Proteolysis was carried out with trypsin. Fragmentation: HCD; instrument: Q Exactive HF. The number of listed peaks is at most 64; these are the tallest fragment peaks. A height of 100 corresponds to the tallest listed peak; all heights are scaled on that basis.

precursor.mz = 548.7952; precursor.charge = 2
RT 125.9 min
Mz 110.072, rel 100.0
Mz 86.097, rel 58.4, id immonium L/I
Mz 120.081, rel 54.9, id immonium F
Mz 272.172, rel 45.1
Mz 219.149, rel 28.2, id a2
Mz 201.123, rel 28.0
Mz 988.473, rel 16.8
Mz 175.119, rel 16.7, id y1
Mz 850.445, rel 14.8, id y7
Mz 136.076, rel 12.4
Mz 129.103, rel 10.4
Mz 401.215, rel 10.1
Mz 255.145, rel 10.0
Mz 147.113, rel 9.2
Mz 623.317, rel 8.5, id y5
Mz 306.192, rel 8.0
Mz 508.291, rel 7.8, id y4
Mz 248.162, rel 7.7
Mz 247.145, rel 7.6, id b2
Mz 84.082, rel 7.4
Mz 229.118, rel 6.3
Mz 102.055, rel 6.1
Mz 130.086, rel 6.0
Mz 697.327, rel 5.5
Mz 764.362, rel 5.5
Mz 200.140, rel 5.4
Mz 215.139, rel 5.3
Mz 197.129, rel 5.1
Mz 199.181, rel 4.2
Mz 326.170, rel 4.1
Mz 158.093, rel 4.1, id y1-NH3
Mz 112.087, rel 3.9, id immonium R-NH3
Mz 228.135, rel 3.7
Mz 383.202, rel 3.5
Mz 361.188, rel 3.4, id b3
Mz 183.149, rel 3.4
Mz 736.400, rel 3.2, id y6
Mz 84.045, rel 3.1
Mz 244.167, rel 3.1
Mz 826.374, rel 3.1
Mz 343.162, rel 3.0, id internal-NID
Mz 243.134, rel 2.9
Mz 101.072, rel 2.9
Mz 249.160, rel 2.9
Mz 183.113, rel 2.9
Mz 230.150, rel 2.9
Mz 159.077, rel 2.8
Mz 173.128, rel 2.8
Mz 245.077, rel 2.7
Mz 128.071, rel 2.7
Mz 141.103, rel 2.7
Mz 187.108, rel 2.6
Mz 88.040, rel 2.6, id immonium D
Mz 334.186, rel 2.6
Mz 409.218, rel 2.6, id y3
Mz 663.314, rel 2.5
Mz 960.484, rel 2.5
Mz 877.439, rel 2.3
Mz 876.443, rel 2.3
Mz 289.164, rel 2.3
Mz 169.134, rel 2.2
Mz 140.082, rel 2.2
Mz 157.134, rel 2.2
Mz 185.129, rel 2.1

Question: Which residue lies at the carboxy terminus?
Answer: It is arginine (R).

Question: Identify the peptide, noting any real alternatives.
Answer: FVNIDVFSR (confident, 99%)

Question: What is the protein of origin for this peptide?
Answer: DNA repair and recombination protein RAD54-like (rad-54.l, G5EEN6, Caenorhabditis elegans), residues 105 to 113.